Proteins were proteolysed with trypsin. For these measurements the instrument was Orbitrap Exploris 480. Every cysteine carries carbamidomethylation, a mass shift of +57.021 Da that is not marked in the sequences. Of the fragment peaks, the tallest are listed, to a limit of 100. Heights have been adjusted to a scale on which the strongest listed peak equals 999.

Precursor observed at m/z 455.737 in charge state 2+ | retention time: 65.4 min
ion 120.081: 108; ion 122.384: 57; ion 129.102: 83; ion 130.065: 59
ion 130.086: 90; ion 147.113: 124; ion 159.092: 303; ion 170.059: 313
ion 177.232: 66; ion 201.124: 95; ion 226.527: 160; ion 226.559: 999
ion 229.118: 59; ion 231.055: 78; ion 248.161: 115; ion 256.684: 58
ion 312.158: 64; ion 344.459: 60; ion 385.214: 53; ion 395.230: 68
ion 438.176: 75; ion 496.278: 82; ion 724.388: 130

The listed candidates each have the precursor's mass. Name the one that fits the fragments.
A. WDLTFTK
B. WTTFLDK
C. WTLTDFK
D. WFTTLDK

A, that is, WDLTFTK.

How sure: high
Fragment annotation: {"immonium W": 159.092, "y6": 724.388, "y1": 147.113, "y2": 248.161, "immonium F": 120.081, "y1-NH3": 130.086, "y1-H2O": 129.102, "y4": 496.278, "y3": 395.230}